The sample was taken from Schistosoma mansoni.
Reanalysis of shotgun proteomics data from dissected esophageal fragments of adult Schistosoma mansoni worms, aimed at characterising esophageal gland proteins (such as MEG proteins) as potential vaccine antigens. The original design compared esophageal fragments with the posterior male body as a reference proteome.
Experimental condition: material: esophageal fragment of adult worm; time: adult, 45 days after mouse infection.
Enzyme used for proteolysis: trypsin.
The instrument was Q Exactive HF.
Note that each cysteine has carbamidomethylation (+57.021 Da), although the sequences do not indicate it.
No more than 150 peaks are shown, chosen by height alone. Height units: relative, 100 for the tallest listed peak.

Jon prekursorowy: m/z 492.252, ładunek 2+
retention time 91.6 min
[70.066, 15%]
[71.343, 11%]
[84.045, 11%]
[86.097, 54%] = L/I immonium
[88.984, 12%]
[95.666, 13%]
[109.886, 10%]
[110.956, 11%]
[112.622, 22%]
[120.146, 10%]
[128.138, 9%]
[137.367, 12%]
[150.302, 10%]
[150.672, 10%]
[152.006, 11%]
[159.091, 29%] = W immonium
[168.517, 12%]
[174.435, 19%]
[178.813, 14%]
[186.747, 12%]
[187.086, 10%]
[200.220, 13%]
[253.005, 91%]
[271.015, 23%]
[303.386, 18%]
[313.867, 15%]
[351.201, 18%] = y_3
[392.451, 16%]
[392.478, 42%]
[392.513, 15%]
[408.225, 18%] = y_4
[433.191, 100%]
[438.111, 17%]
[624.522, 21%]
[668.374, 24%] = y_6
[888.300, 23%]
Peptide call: (+42.01)-SWLFGFGK (good, 90%)
Modified residues: acetylation on the N-terminus; Chemical formula: C50H66N10O11; Monoisotopic mass: 982.4913 Da; Matched intensity: 19%; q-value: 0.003; Taxon: Schistosoma mansoni; Neutral mass: 982.489 Da